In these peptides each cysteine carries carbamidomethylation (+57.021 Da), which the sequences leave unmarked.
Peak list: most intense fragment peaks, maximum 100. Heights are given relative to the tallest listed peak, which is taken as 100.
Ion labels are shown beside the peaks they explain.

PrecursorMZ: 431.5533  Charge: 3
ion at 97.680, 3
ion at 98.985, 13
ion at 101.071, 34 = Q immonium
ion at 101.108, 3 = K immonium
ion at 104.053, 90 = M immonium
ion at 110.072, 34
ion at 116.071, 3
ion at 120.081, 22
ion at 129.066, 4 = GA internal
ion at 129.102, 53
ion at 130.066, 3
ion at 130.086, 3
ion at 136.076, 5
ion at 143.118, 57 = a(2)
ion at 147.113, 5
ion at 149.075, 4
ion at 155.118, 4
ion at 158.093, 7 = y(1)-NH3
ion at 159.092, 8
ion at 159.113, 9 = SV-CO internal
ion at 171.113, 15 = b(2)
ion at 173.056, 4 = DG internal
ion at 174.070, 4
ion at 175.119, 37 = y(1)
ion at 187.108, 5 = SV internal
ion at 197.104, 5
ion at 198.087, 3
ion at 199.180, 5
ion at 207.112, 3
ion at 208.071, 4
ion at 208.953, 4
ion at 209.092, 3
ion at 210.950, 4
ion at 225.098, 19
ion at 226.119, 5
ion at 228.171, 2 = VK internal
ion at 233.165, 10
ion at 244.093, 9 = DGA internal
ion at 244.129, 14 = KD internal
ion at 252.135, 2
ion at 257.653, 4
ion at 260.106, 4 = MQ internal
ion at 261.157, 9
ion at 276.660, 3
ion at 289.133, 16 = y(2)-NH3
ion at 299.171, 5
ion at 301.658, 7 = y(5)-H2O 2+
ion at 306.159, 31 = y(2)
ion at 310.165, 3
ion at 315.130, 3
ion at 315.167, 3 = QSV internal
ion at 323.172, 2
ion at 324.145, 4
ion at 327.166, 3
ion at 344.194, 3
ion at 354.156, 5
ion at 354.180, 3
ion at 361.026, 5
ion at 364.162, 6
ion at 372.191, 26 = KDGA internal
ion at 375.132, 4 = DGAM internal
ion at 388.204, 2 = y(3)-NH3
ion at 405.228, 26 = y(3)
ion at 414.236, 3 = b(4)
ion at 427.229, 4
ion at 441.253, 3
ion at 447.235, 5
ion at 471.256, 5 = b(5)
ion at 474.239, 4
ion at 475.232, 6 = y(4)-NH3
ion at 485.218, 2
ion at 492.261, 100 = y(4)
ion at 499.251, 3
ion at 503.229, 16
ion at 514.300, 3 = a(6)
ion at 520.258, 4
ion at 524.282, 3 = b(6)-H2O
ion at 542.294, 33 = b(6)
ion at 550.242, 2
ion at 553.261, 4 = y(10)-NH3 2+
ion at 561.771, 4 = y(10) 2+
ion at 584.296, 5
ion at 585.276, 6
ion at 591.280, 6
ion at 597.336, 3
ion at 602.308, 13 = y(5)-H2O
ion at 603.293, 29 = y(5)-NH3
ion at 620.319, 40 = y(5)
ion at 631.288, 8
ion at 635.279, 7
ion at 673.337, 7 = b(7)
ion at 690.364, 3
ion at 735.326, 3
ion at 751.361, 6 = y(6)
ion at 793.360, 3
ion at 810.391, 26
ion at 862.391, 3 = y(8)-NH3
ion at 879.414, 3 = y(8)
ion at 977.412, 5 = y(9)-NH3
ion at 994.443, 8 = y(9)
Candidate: AVKDGAMQSVMR (firm)
Molecular formula: C52H93N17O17S2
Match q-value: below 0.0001
Source protein: Mitochondrial RNA binding complex 1 subunit (LtaPh_2119400, A0A640KLW5)
Neutral mass: 1291.638 Da

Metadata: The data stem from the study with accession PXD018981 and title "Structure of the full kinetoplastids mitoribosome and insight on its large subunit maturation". Species listed for the study: Leishmania tarentolae and Trypanosoma cruzi cruzi. Digestion of the proteins employed trypsin. Mass spectrometer used: Q Exactive.